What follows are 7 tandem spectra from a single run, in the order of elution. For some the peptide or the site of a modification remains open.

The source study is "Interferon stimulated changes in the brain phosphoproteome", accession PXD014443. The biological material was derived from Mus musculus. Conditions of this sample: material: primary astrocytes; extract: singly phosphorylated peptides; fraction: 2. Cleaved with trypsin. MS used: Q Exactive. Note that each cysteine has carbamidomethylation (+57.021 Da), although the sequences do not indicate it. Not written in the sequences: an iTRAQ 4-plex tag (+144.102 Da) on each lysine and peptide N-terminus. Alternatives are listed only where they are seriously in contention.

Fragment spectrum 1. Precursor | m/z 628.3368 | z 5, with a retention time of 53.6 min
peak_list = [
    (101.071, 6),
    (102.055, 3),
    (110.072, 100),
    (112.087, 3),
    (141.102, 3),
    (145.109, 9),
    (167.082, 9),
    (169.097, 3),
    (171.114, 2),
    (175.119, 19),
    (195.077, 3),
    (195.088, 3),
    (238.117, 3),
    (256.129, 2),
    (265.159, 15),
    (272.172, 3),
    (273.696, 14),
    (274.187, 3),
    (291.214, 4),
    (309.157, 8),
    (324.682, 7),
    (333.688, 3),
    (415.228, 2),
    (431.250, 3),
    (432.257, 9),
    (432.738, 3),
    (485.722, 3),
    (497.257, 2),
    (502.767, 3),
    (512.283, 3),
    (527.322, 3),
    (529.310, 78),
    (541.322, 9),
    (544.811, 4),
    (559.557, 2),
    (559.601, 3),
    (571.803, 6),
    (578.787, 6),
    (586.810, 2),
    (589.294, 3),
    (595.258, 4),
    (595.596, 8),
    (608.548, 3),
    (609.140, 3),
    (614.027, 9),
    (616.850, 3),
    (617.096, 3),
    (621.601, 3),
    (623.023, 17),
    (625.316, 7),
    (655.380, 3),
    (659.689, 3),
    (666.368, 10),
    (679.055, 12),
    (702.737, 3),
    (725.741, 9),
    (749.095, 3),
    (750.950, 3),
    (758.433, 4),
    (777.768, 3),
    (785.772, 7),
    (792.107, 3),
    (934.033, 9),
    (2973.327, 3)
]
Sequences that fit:
  GHSAQIAKPIRPGQHPAAS(+79.97)PTHPGTVR at M+1, near certain
Matched intensity: 69%
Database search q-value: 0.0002
Source protein: Kinesin-1 heavy chain (Kif5b, Q61768)
Protein positions: 915-941
Organism: Mus musculus
Measured neutral mass: 3136.648 Da (M+1 peak)
Assignments: 101.071 = Q immonium, 110.072 = H immonium, 112.087 = R-NH3 immonium, 141.102 = int PA-CO, 145.109 = tag ion, 169.097 = int PA, 175.119 = y1, 238.117 = int PGT-H2O, 256.129 = int PGT, 265.159 = y5²⁺, 274.187 = y2, 324.682 = y6-H2O²⁺, 333.688 = y6²⁺, 415.228 = y4-NH3, 432.257 = y4, 432.738 = y8²⁺, 497.257 = b4, 502.767 = y10-H3PO4²⁺, 512.283 = y5-NH3, 529.310 = y5, 541.322 = b8²⁺, 586.810 = y12-H3PO4²⁺, 623.023 = b15³⁺, 625.316 = b5, 655.380 = b16³⁺, 666.368 = y6, 679.055 = b17³⁺, 702.737 = b18³⁺, 934.033 = b15²⁺

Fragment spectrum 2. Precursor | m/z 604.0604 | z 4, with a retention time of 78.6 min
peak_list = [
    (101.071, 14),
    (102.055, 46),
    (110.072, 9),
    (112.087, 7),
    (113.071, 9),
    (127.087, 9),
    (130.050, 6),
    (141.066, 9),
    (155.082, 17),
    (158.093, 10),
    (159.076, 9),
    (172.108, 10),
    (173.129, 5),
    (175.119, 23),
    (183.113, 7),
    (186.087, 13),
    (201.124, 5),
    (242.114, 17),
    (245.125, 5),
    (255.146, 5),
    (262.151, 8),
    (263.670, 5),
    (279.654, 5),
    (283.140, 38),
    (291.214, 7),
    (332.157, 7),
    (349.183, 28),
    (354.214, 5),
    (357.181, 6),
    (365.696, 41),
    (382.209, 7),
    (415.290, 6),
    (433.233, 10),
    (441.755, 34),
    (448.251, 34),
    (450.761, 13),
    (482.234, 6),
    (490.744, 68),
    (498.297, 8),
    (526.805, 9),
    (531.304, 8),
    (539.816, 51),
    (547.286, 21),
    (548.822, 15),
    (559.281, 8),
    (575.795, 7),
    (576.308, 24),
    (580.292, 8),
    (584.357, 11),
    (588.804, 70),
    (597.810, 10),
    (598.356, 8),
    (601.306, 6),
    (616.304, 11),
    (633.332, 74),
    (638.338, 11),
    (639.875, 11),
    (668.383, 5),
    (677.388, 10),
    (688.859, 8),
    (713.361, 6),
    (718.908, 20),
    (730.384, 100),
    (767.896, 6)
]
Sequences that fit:
  RRS(+79.97)IQDLTVTGTEPGQVSSR at M+2, near certain
Matched intensity: 79%
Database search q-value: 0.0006
Source protein: Mitogen-activated protein kinase kinase kinase 7 (Map3k7, Q62073)
Protein positions: 410-429
Organism: Mus musculus
Measured neutral mass: 2412.212 Da (M+2 peak)
Assignments: 101.071 = Q immonium, 102.055 = E immonium, 112.087 = R-NH3 immonium, 127.087 = int PG-CO, 141.066 = int TG-H2O, 155.082 = int PG, 158.093 = y1-NH3, 159.076 = int TG, 173.129 = int TV-CO, 175.119 = y1, 183.113 = int TV-H2O, 186.087 = int GQ, 201.124 = int TV, 245.125 = y2-NH3, 262.151 = y2, 263.670 = b3-H3PO4²⁺, 279.654 = y5-H2O²⁺, 283.140 = int PGQ, 332.157 = y3-NH3, 349.183 = y3, 357.181 = y7-NH3²⁺, 365.696 = y7²⁺, 382.209 = int PGQV, 433.233 = b5²⁺, 441.755 = b6-H3PO4²⁺, 448.251 = y4, 482.234 = b6-NH3²⁺, 490.744 = b6²⁺, 498.297 = b7-H3PO4²⁺, 547.286 = b7²⁺, 548.822 = b8-H3PO4²⁺, 559.281 = y5-NH3, 576.308 = y5, 588.804 = b8-H2O²⁺, 597.810 = b8²⁺, 598.356 = b9-H3PO4²⁺, 616.304 = y6-NH3, 633.332 = y6, 638.338 = b9-H2O²⁺, 677.388 = b11-H3PO4²⁺, 688.859 = b10-H2O²⁺, 713.361 = y7-NH3, 730.384 = y7, 767.896 = b12-H2O²⁺

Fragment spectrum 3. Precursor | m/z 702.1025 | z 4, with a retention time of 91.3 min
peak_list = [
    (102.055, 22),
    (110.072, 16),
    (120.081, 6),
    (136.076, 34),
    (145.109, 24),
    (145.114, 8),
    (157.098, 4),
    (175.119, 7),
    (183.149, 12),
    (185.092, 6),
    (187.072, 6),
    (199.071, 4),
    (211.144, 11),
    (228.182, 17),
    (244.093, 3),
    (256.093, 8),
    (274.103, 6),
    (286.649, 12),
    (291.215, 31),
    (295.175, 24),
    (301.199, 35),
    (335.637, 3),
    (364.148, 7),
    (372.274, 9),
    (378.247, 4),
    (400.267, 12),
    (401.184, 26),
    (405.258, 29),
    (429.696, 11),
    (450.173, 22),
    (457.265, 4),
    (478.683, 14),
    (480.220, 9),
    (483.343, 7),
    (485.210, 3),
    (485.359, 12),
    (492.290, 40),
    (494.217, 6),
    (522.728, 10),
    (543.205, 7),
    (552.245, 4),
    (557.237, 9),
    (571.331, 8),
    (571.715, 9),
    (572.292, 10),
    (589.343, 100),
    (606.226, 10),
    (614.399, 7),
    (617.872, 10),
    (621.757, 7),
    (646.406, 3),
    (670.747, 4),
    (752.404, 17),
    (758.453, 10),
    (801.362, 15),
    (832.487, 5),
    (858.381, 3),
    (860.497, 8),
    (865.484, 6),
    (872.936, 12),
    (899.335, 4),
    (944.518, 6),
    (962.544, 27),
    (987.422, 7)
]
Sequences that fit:
  RS(+79.97)SDGGDGEGSELVKPLYPSNK at M+1, toss-up
  RSS(+79.97)DGGDGEGSELVKPLYPSNK at M+1, toss-up
Too few site-determining ions to place the modification firmly.
Source protein: Serine/threonine-protein kinase Nek4 (Nek4, Q9Z1J2)
Protein positions: 428-449
Organism: Mus musculus
Measured neutral mass: 2804.381 Da (M+1 peak)
Assignments for the first candidate: 102.055 = E immonium, 136.076 = Y immonium, 145.109 = tag ion, 157.098 = int PS-CO, 183.149 = int PL-CO, 185.092 = int PS, 187.072 = int GE, 211.144 = int PL, 244.093 = int GEG, 256.093 = int EGS-H2O, 274.103 = int EGS, 286.649 = b4-H3PO4²⁺, 291.215 = y1, 295.175 = y4²⁺, 335.637 = b4²⁺, 364.148 = b5²⁺, 372.274 = int VK, 401.184 = b7-H3PO4²⁺, 405.258 = y2, 429.696 = b8-H3PO4²⁺, 450.173 = b7²⁺, 457.265 = b3-H3PO4, 478.683 = b8²⁺, 483.343 = int KPL, 485.359 = int LVK, 492.290 = y3, 494.217 = b9-H3PO4²⁺, 522.728 = b10-H3PO4²⁺, 543.205 = b9²⁺, 571.331 = y4-H2O, 571.715 = b10²⁺, 572.292 = b4-H3PO4, 589.343 = y4, 606.226 = b11-H2O²⁺, 614.399 = int ELVK, 617.872 = y8²⁺, 646.406 = int KPLY, 670.747 = b12-H2O²⁺, 752.404 = y5, 801.362 = b7-H3PO4, 858.381 = b8-H3PO4, 860.497 = y13²⁺, 865.484 = y6, 872.936 = b15-H3PO4²⁺, 899.335 = b7, 962.544 = y7, 987.422 = b9-H3PO4

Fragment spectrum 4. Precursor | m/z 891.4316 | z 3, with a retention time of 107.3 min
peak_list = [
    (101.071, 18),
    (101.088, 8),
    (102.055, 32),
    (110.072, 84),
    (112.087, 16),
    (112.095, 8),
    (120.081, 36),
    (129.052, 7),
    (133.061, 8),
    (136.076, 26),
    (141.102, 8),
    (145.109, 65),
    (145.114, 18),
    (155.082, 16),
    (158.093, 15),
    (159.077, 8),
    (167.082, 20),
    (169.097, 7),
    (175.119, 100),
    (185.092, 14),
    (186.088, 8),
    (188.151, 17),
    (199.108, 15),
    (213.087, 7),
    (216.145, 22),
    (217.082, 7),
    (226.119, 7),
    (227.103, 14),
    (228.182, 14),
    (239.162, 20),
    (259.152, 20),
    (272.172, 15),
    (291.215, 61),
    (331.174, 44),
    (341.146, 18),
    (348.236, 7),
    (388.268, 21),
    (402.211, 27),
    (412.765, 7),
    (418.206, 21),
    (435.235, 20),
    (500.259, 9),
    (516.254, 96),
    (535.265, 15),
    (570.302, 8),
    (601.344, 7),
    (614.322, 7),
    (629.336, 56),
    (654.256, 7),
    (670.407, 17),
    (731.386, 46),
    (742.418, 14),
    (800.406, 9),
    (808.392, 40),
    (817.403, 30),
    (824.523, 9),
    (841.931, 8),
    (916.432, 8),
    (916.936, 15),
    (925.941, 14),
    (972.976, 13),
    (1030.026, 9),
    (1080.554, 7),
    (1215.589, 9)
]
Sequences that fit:
  ADANLLTDTGTESSPRS(+79.97)PVCSLR at M+1, likely
  ADANLLTDTGTESS(+79.97)PRSPVCSLR at M+1, long shot
Too few site-determining ions to place the modification firmly.
Source protein: Exosome complex component RRP46 (Exosc5, Q9CRA8)
Protein positions: 7-29
Organism: Mus musculus
Measured neutral mass: 2671.273 Da (M+1 peak)
Assignments for the first candidate: 102.055 = E immonium, 112.087 = R-NH3 immonium, 145.109 = tag ion, 158.093 = y1-NH3, 175.119 = y1, 188.151 = a1, 216.145 = b1, 331.174 = b2, 402.211 = b3, 516.254 = b4, 535.265 = y4, 601.344 = a5, 614.322 = y11-H3PO4²⁺, 629.336 = b5, 731.386 = y6, 742.418 = b6, 800.406 = y7-H3PO4, 808.392 = y15-H3PO4²⁺, 916.432 = y17-H3PO4²⁺, 916.936 = y17-H3PO4²⁺ isotope, 972.976 = y18-H3PO4²⁺

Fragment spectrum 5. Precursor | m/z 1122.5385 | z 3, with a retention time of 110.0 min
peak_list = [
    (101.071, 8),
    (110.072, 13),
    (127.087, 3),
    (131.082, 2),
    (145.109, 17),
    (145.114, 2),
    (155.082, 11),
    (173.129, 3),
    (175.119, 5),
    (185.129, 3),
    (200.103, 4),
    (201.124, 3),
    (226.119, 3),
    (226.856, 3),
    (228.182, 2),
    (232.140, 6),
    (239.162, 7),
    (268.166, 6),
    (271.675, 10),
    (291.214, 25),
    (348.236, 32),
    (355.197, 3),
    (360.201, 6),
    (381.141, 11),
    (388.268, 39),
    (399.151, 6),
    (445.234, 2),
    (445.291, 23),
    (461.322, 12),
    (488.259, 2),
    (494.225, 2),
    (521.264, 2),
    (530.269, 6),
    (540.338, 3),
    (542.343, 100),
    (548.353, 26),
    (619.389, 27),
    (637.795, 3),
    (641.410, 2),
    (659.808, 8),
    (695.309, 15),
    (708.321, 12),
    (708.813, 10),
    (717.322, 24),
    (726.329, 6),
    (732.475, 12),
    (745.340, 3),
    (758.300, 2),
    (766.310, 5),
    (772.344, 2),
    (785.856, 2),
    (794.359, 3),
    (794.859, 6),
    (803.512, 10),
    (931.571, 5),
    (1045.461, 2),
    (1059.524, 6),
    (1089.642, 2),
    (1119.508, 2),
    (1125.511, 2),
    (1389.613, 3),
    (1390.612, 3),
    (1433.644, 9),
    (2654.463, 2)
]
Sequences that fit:
  SQQSSARTS(+79.97)GSDDPGLSSSTDSAQALASLGK at M+1, toss-up
  SQQSSART(+79.97)SGSDDPGLSSSTDSAQALASLGK at M+1, long shot
  SQQS(+79.97)SARTSGSDDPGLSSSTDSAQALASLGK at M+1, long shot
  SQQSS(+79.97)ARTSGSDDPGLSSSTDSAQALASLGK at M+1, long shot
Too few site-determining ions to place the modification firmly.
Source protein: EH domain-binding protein 1 (Ehbp1, Q69ZW3)
Protein positions: 666-696
Organism: Mus musculus
Measured neutral mass: 3364.594 Da (M+1 peak)
Assignments for the first candidate: 101.071 = Q immonium, 145.109 = tag ion, 232.140 = b1, 268.166 = int PGL, 291.214 = y1, 348.236 = y2, 355.197 = int PGLS, 360.201 = b2, 445.234 = b7²⁺, 461.322 = y3, 488.259 = b3, 530.269 = b9-H3PO4²⁺, 548.353 = y4, 619.389 = y5, 659.808 = b12-H3PO4²⁺, 717.322 = b13-H3PO4²⁺, 732.475 = y6, 766.310 = b13²⁺, 794.359 = b15-H3PO4²⁺, 794.859 = b15-H3PO4²⁺ isotope, 803.512 = y7, 931.571 = y8, 1059.524 = b9-H3PO4, 1089.642 = y10, 1433.644 = b13-H3PO4

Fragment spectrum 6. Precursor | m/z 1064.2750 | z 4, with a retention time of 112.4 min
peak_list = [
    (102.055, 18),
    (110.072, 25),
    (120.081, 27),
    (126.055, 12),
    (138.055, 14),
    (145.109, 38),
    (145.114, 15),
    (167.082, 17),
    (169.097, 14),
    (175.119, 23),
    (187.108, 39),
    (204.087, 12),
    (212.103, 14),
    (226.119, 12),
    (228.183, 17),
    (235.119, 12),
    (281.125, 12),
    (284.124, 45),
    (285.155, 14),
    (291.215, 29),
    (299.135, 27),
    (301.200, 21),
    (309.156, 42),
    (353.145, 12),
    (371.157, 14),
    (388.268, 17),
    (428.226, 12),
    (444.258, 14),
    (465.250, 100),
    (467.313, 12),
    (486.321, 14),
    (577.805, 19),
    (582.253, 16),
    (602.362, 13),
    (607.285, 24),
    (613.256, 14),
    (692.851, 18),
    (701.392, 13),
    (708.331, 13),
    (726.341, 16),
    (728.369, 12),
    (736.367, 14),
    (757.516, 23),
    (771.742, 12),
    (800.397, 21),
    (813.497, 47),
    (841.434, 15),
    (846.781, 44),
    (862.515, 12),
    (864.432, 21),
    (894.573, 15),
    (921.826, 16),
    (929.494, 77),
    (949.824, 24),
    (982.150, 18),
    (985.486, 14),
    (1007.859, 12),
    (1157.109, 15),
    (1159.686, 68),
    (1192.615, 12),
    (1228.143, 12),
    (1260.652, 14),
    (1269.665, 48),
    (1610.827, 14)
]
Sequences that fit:
  GPENKDPQTESQQLEAKAAT(+79.97)PPNPSNPADSAGNLVAP at M+1, toss-up
  GPENKDPQTESQQLEAKAAT(+79.97)PPNPSNPADSAGN(+0.98)LVAP, long shot
  GPENKDPQTESQQLEAKAAT(+79.97)PPN(+0.98)PSNPADSAGNLVAP, long shot
  GPENKDPQTESQQLEAKAAT(+79.97)PPNPSN(+0.98)PADSAGNLVAP, long shot
Deamidation and a 13C precursor both add about 1 Da.
Measured neutral mass: 4253.071 Da (M+1 peak)
Assignments for the first candidate: 102.055 = E immonium, 145.109 = tag ion, 169.097 = y2-H2O, 187.108 = y2, 281.125 = int NPS-H2O, 284.124 = int PAD, 285.155 = int GNL, 299.135 = int NPS, 309.156 = int PPN, 371.157 = int PADS, 428.226 = b3, 465.250 = b6²⁺, 577.805 = b8²⁺, 582.253 = int PSNPAD, 607.285 = int PPNPSN, 692.851 = b10²⁺, 728.369 = int PENKD, 736.367 = b11²⁺, 771.742 = b17³⁺, 800.397 = b12²⁺, 864.432 = b13²⁺, 929.494 = b6, 982.150 = b23³⁺, 985.486 = b15²⁺, 1157.109 = b17²⁺, 1192.615 = b18²⁺, 1228.143 = b19²⁺, 1269.665 = b20-H3PO4²⁺

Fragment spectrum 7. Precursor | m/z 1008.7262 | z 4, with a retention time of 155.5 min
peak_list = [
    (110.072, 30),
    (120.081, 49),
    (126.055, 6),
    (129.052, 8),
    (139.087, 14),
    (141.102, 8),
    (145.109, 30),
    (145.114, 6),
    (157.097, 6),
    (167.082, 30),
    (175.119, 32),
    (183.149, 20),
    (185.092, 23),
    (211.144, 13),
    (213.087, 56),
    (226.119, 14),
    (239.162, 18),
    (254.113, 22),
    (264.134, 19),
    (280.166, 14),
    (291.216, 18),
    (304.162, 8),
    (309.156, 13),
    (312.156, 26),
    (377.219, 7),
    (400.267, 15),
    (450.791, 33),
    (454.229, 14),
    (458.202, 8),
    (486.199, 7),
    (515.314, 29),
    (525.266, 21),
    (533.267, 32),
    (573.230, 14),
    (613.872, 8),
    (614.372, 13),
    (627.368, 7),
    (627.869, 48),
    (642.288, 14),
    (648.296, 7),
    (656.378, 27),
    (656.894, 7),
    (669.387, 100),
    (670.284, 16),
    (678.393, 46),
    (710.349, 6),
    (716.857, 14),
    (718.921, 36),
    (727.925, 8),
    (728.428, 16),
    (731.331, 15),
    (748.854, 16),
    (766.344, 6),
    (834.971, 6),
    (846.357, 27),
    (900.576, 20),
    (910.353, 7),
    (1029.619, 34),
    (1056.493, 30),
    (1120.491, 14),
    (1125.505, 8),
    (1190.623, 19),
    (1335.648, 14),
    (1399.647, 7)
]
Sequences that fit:
  LAALKDEPQTVPDVPSFGDS(+79.97)PPLS(+79.97)PIDM(+15.99)DTQER at M+2, likely
  LAALKDEPQTVPDVPS(+79.97)FGDSPPLS(+79.97)PIDM(+15.99)DTQER at M+2, long shot
  LAALKDEPQT(+79.97)VPDVPSFGDSPPLS(+79.97)PIDM(+15.99)DTQER at M+2, long shot
Too few site-determining ions to place the modification firmly.
Source protein: Transcription factor JunD (Jund, P15066)
Protein positions: 230-262
Organism: Mus musculus
Measured neutral mass: 4030.876 Da (M+2 peak)
Assignments for the first candidate: 120.081 = F immonium, 145.109 = tag ion, 157.097 = int PS-CO, 167.082 = int PS-H2O, 175.119 = y1, 183.149 = int PL-CO, 185.092 = int PS, 211.144 = int PL, 213.087 = int PD, 226.119 = int PQ, 304.162 = y2, 312.156 = int VPD, 400.267 = b3, 450.791 = b6²⁺, 515.314 = b7²⁺, 533.267 = y4, 627.869 = b9²⁺, 648.296 = y5, 669.387 = b10-H2O²⁺, 678.393 = b10²⁺, 718.921 = b11-H2O²⁺, 727.925 = b11²⁺, 728.428 = b11²⁺ isotope, 731.331 = y6-CH4SO, 748.854 = y13-H3PO4²⁺, 846.357 = y7-CH4SO, 900.576 = b6, 910.353 = y7, 1029.619 = b7, 1056.493 = y9-CH4SO, 1120.491 = y9, 1399.647 = y12-H3PO4